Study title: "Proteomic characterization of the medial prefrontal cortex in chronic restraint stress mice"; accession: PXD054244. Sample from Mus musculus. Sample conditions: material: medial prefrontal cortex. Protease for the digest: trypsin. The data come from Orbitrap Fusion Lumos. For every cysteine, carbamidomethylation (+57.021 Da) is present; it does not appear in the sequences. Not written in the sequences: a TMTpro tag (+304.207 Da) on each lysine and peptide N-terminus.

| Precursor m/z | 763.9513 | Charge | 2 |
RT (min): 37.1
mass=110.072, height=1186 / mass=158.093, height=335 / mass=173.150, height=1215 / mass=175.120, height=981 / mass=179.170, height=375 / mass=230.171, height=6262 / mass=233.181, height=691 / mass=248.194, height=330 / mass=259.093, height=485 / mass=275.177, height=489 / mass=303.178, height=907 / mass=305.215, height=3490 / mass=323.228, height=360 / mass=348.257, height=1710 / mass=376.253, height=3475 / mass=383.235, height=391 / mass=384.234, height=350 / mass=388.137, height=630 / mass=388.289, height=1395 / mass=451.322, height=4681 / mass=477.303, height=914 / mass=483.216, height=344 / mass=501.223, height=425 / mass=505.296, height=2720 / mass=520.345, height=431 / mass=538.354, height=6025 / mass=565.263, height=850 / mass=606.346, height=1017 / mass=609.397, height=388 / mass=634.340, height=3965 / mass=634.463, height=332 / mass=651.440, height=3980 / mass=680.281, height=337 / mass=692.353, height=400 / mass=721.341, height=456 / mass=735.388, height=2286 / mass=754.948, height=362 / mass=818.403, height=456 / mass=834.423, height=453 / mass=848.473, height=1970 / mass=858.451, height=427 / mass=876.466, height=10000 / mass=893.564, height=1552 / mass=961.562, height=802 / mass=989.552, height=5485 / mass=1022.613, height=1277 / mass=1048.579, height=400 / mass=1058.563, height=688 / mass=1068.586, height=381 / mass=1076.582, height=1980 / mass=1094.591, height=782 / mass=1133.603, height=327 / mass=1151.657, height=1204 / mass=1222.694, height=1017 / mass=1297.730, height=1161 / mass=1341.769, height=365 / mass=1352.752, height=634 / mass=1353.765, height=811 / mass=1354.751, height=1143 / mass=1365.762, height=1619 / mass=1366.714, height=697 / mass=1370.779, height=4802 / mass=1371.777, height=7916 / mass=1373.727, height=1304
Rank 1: AEEELLSK - almost certain
Modifications: only the fixed ones
Formula: C55[13C]14H117N11[15N]4O22
Calculated monoisotopic mass: 1525.8849 Da
Cleavages seen: 6 of 7
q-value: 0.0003
Protein: MAP7 domain-containing protein 2 (Map7d2, A2AG50)
Taxon: Mus musculus
Measured neutral mass: 1525.888 Da
What each peak is:
internal EE	259.093
whole tag	305.215
a(1)	348.257
b(1)	376.253
internal EEE	388.137
y(1)	451.322
a(2)	477.303
internal EEEL	501.223
b(2)	505.296
y(2)-H2O	520.345
y(2)	538.354
a(3)	606.346
b(3)	634.340
y(3)	651.440
parent-H2O^2	754.948
a(5)	848.473
b(5)-H2O	858.451
b(5)	876.466
y(5)	893.564
a(6)	961.562
b(6)	989.552
y(6)	1022.613
b(7)	1076.582
y(7)	1151.657